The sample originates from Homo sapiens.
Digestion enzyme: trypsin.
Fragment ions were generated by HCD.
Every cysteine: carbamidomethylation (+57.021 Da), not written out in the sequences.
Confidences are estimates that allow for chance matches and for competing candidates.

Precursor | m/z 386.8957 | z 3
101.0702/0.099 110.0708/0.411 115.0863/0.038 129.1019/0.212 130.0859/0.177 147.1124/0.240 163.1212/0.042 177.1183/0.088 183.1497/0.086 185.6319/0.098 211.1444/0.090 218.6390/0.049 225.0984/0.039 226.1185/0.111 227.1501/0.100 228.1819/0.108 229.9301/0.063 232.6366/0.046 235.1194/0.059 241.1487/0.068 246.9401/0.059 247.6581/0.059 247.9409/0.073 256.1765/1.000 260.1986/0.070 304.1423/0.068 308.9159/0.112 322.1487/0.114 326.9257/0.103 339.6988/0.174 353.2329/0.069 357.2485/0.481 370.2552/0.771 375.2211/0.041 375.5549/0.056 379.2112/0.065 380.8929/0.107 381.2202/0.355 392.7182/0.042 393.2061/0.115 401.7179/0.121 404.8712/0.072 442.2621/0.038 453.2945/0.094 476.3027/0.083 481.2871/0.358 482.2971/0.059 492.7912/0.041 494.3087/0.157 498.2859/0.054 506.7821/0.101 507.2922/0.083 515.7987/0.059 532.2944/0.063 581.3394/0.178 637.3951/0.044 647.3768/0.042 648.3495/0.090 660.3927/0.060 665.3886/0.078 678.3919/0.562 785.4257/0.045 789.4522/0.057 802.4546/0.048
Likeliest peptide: RVPQPSHPLK (0.99)
Molecular formula: C52H87N17O13 | Monoisotopic mass: 1157.6669 Da | Matched intensity: 71% | Protein's organism: Homo sapiens | Observed mass: 1157.665 Da | Order not fixed by the main ion series: R1-V2
Annotation:
101.0702/0.099[imm Q] 110.0708/0.411[imm H] 115.0863/0.038[unknown] 129.1019/0.212[y1-18] 130.0859/0.177[y1-17] 147.1124/0.240[y1] 163.1212/0.042[unknown] 177.1183/0.088[b3^2+] 183.1497/0.086[PL-28 internal] 185.6319/0.098[unknown] 211.1444/0.090[PL internal] 218.6390/0.049[unknown] 225.0984/0.039[SH internal] 226.1185/0.111[PQ internal] 227.1501/0.100[unknown] 228.1819/0.108[a2] 229.9301/0.063[unknown] 232.6366/0.046[b4-17^2+] 235.1194/0.059[HP internal] 241.1487/0.068[b4^2+] 246.9401/0.059[unknown] 247.6581/0.059[y4^2+] 247.9409/0.073[unknown] 256.1765/1.000[b2] 260.1986/0.070[y2] 304.1423/0.068[PSH-18 internal] 308.9159/0.112[unknown] 322.1487/0.114[PSH internal] 326.9257/0.103[unknown] 339.6988/0.174[y6^2+] 353.2329/0.069[b3] 357.2485/0.481[y3] 370.2552/0.771[unknown] 375.2211/0.041[unknown] 375.5549/0.056[unknown] 379.2112/0.065[unknown] 380.8929/0.107[prec-18^3+] 381.2202/0.355[prec-17^3+] 392.7182/0.042[b7-18^2+] 393.2061/0.115[b7-17^2+] 401.7179/0.121[b7^2+] 404.8712/0.072[unknown] 442.2621/0.038[unknown] 453.2945/0.094[a4] 476.3027/0.083[unknown] 481.2871/0.358[b4] 482.2971/0.059[unknown] 492.7912/0.041[y9-18^2+] 494.3087/0.157[y4] 498.2859/0.054[unknown] 506.7821/0.101[b9^2+] 507.2922/0.083[unknown] 515.7987/0.059[unknown] 532.2944/0.063[unknown] 581.3394/0.178[y5] 637.3951/0.044[unknown] 647.3768/0.042[unknown] 648.3495/0.090[b6-17] 660.3927/0.060[unknown] 665.3886/0.078[unknown] 678.3919/0.562[y6] 785.4257/0.045[unknown] 789.4522/0.057[unknown] 802.4546/0.048[unknown]